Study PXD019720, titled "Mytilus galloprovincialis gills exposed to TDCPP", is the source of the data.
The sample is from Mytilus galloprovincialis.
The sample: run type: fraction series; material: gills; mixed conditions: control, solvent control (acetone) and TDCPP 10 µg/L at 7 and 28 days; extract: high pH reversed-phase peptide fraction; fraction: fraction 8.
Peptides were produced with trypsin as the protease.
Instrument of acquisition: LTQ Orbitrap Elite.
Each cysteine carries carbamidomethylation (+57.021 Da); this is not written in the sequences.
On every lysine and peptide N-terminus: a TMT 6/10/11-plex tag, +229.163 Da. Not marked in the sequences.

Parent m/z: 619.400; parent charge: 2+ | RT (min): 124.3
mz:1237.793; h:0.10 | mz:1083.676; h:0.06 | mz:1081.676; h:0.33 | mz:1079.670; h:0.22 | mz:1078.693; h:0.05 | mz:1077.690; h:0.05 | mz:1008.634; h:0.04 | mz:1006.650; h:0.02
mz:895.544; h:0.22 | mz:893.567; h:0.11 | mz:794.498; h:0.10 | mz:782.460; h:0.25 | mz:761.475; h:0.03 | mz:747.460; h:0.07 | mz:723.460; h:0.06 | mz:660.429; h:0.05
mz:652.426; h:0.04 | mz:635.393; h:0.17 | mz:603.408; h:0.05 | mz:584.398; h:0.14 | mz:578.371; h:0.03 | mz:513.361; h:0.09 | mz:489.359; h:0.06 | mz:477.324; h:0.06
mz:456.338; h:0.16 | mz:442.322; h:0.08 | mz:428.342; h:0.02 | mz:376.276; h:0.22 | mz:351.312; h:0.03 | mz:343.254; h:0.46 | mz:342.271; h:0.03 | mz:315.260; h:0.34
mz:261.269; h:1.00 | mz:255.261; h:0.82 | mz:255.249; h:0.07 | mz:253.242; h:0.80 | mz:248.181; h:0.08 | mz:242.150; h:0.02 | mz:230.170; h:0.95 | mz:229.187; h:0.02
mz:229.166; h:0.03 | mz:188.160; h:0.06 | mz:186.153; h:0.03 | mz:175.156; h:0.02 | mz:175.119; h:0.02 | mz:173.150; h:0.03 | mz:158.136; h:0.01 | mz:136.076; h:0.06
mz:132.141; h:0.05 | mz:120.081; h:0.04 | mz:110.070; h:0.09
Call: IIFGTTK
Probability correct: 99%
Modifications: only the fixed ones | Intensity explained: 40% | Bonds covered: 6 of 6 | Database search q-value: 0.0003 | Protein: Kinesin-like protein 6 (MGAL_10B076304, A0A8B6FW02) | Location: 523-529 | Protein's organism: Mytilus galloprovincialis | Observed mass: 1236.785 Da | Residues the ladder does not order: none
Peak annotations:
mz:1237.793; h:0.10; ion:precursor | mz:1083.676; h:0.06; ion:? | mz:1081.676; h:0.33; ion:? | mz:1079.670; h:0.22; ion:? | mz:1078.693; h:0.05; ion:? | mz:1077.690; h:0.05; ion:? | mz:1008.634; h:0.04; ion:? | mz:1006.650; h:0.02; ion:?
mz:895.544; h:0.22; ion:y6 | mz:893.567; h:0.11; ion:? | mz:794.498; h:0.10; ion:? | mz:782.460; h:0.25; ion:y5 | mz:761.475; h:0.03; ion:b5 | mz:747.460; h:0.07; ion:? | mz:723.460; h:0.06; ion:? | mz:660.429; h:0.05; ion:b4
mz:652.426; h:0.04; ion:? | mz:635.393; h:0.17; ion:y4 | mz:603.408; h:0.05; ion:b3 | mz:584.398; h:0.14; ion:? | mz:578.371; h:0.03; ion:y3 | mz:513.361; h:0.09; ion:? | mz:489.359; h:0.06; ion:? | mz:477.324; h:0.06; ion:y2
mz:456.338; h:0.16; ion:b2 | mz:442.322; h:0.08; ion:? | mz:428.342; h:0.02; ion:a2 | mz:376.276; h:0.22; ion:y1 | mz:351.312; h:0.03; ion:? | mz:343.254; h:0.46; ion:b1 | mz:342.271; h:0.03; ion:? | mz:315.260; h:0.34; ion:a1
mz:261.269; h:1.00; ion:? | mz:255.261; h:0.82; ion:? | mz:255.249; h:0.07; ion:? | mz:253.242; h:0.80; ion:? | mz:248.181; h:0.08; ion:? | mz:242.150; h:0.02; ion:? | mz:230.170; h:0.95; ion:cleaved tag | mz:229.187; h:0.02; ion:?
mz:229.166; h:0.03; ion:? | mz:188.160; h:0.06; ion:? | mz:186.153; h:0.03; ion:? | mz:175.156; h:0.02; ion:? | mz:175.119; h:0.02; ion:? | mz:173.150; h:0.03; ion:? | mz:158.136; h:0.01; ion:? | mz:136.076; h:0.06; ion:?
mz:132.141; h:0.05; ion:? | mz:120.081; h:0.04; ion:imm(F) | mz:110.070; h:0.09; ion:?